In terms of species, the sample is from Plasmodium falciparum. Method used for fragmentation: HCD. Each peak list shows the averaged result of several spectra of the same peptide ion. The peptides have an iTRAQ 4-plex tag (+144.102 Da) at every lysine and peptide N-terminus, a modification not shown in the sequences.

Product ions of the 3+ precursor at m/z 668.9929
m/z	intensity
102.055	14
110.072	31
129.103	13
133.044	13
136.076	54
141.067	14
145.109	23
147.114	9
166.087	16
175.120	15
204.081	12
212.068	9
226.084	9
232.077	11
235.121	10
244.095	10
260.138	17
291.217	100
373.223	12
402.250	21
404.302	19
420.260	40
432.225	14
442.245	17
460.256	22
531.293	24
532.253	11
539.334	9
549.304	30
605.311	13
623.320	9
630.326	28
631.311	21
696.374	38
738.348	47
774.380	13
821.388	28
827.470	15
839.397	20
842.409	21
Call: DLSYDTLNNEFEEK
Confidence: very high
Molecular formula: C82[13C]6H133N19[15N]2O32
Monoisotopic mass: 2003.9568 Da
Explained intensity: 64%
Peak identities:
m/z 102.055: imm(E)
m/z 136.076: imm(Y)
m/z 145.109: intact tag
m/z 226.084: NE-H2O internal
m/z 244.095: NE internal
m/z 260.138: b1
m/z 291.217: y1
m/z 373.223: b2
m/z 402.250: y2-H2O
m/z 420.260: y2
m/z 442.245: b3-H2O
m/z 460.256: b3
m/z 531.293: y3-H2O
m/z 549.304: y3
m/z 605.311: b4-H2O
m/z 623.320: b4
m/z 696.374: y4
m/z 738.348: b5
m/z 821.388: b6-H2O
m/z 839.397: b6